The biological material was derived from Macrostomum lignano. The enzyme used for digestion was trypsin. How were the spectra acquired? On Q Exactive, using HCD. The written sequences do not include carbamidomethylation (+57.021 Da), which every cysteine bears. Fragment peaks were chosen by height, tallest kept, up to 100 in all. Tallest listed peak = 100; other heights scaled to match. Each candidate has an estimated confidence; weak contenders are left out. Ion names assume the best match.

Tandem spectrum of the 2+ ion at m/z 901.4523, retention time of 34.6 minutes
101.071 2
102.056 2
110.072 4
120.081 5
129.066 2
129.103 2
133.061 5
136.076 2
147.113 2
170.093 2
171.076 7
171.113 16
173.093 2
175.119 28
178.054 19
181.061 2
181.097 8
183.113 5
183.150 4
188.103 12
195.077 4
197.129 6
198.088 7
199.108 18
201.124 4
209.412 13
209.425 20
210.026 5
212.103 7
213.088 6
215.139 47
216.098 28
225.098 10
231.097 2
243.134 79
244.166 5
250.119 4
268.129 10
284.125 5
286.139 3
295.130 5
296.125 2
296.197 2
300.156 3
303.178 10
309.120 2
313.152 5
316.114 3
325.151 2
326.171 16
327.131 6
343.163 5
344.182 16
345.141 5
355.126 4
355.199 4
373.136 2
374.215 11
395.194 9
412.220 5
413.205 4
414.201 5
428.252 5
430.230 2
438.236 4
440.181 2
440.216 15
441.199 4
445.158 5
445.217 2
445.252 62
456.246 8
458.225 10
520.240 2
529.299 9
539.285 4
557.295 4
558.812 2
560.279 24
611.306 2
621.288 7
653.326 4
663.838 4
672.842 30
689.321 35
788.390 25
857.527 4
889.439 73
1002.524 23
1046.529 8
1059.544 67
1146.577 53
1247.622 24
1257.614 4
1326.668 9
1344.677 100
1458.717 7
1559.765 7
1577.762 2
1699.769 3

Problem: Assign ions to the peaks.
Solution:
175.119: y1 +R
303.178: y2 +Q
374.215: y3 +A
445.252: y4 +A
560.279: y5 +D
689.321: y6 +E
788.390: y7 +V
889.439: y8 +T
1002.524: y9 +L
1059.544: y10 +G
1146.577: y11 +S
1247.622: y12 +T
1344.677: y13 +P
672.842: y13^2+
1458.717: y14 +N
1559.765: y15 +T
243.134: b2 +LE
344.182: b3 +T
458.225: b4 +N
1326.668: y13-H2O
663.838: y13-H2O^2+
326.171: b3-H2O
440.216: b4-H2O
441.199: b4-NH3
215.139: a2
430.230: a4
171.113: int(GL)
181.097: int(PT-H2O)
183.113: int(TV-H2O)
188.103: int(TN-CO)
198.088: int(TN-H2O)
199.108: int(PT)
201.124: int(TV)
212.103: int(NP)
213.088: int(ET-H2O)
216.098: int(TN)
231.097: int(ET)
268.129: int(PTS-H2O)
286.139: int(PTS)
313.152: int(TNP)
316.114: int(EDA)
327.131: int(ETN-H2O)
343.163: int(PTSG)
345.141: int(ETN)
414.201: int(TNPT)
456.246: int(PTSGL)
557.295: int(PTSGLT)
101.071: imm Q
102.056: imm E

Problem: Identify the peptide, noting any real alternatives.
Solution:
1. LETNPTSGLTVEDAAQR (0.99)

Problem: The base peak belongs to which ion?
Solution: The ion at m/z 1344.677 is y13, corresponding to the last 13 residues (PTSGLTVEDAAQR), charge 1+.